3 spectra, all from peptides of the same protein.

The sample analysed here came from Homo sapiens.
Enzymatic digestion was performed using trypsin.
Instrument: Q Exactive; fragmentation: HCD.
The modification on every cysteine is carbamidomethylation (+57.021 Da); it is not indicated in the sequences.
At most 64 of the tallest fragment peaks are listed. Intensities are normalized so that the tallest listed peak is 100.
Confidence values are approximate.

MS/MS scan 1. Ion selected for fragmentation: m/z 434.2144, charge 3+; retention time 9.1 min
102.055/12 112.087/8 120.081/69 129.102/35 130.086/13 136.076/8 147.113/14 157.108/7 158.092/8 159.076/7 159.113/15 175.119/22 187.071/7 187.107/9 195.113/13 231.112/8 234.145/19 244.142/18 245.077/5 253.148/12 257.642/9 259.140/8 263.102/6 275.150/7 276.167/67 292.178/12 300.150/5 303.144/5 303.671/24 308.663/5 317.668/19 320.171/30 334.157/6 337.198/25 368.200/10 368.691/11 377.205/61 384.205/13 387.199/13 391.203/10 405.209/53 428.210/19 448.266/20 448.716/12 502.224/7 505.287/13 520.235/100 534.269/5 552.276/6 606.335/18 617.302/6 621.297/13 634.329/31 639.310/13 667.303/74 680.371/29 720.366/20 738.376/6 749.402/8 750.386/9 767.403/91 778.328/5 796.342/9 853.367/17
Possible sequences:
#1 RYKGEFDETR | very high
What each peak is: [(175.119, "y1"), (276.167, "y2"), (405.209, "y3"), (520.235, "y4"), (667.303, "y5"), (334.157, "y5^2"), (796.342, "y6"), (853.367, "y7"), (320.171, "b2"), (448.266, "b3"), (505.287, "b4"), (253.148, "b4^2"), (634.329, "b5"), (317.668, "b5^2"), (391.203, "b6^2"), (448.716, "b7^2"), (157.108, "y1-H2O"), (158.092, "y1-NH3"), (259.140, "y2-NH3"), (387.199, "y3-H2O"), (502.224, "y4-H2O"), (303.144, "b2-NH3"), (244.142, "b4-H2O^2"), (617.302, "b5-NH3"), (308.663, "b5-H2O^2"), (292.178, "a2"), (606.335, "a5"), (428.210, "precursor-H2O^3"), (159.076, "internal-GE-CO"), (187.071, "internal-GE"), (245.077, "internal-DE"), (263.102, "internal-FD"), (102.055, "imm(E)"), (112.087, "imm(R-NH3)"), (120.081, "imm(F)"), (136.076, "imm(Y)")]

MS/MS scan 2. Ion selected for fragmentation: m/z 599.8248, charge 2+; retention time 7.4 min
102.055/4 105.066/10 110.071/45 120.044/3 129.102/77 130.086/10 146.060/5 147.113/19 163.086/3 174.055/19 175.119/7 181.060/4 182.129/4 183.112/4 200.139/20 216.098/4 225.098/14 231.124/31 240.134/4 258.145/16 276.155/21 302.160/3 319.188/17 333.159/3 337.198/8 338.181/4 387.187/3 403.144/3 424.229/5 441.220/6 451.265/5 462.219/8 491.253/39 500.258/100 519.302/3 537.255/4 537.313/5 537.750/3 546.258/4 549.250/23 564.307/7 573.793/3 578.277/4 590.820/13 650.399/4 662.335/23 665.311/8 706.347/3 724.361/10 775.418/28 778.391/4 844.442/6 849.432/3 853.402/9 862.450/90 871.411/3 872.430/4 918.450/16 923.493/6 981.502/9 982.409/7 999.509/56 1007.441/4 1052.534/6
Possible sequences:
#1 AKHSLLSGEEK | very high
What each peak is: [(147.113, "y1"), (276.155, "y2"), (462.219, "y4"), (549.250, "y5"), (662.335, "y6"), (775.418, "y7"), (862.450, "y8"), (999.509, "y9"), (500.258, "y9^2"), (564.307, "y10^2"), (200.139, "b2"), (337.198, "b3"), (424.229, "b4"), (537.313, "b5"), (650.399, "b6"), (923.493, "b9"), (1052.534, "b10"), (129.102, "y1-H2O"), (130.086, "y1-NH3"), (258.145, "y2-H2O"), (387.187, "y3-H2O"), (844.442, "y8-H2O"), (981.502, "y9-H2O"), (491.253, "y9-H2O^2"), (182.129, "b2-H2O"), (183.112, "b2-NH3"), (319.188, "b3-H2O"), (519.302, "b5-H2O"), (590.820, "precursor-H2O^2"), (225.098, "internal-HS"), (338.181, "internal-HSL"), (403.144, "internal-SGEE"), (451.265, "internal-HSLL"), (102.055, "imm(E)"), (110.071, "imm(H)")]

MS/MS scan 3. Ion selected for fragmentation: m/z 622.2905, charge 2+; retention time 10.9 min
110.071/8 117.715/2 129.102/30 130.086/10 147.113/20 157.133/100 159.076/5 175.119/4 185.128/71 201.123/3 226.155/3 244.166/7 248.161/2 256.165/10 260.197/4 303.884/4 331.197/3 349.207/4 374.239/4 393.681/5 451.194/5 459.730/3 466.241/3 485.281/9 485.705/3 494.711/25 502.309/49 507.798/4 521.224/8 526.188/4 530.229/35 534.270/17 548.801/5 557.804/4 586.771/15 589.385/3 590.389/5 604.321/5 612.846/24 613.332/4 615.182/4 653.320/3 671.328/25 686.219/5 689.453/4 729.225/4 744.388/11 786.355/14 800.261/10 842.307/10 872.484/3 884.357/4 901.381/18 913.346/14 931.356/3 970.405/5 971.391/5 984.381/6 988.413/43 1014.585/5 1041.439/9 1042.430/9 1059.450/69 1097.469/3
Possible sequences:
#1 ALASDDHCNLK | very high
What each peak is: [(147.113, "y1"), (260.197, "y2"), (374.239, "y3"), (534.270, "y4"), (671.328, "y5"), (786.355, "y6"), (393.681, "y6^2"), (901.381, "y7"), (451.194, "y7^2"), (988.413, "y8"), (494.711, "y8^2"), (1059.450, "y9"), (530.229, "y9^2"), (586.771, "y10^2"), (185.128, "b2"), (256.165, "b3"), (984.381, "b9"), (1097.469, "b10"), (129.102, "y1-H2O"), (130.086, "y1-NH3"), (884.357, "y7-NH3"), (970.405, "y8-H2O"), (971.391, "y8-NH3"), (485.705, "y8-H2O^2"), (1041.439, "y9-H2O"), (1042.430, "y9-NH3"), (521.224, "y9-H2O^2"), (157.133, "a2"), (159.076, "internal-AS"), (110.071, "imm(H)")]

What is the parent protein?
Myomesin-1 (MYOM1, P52179).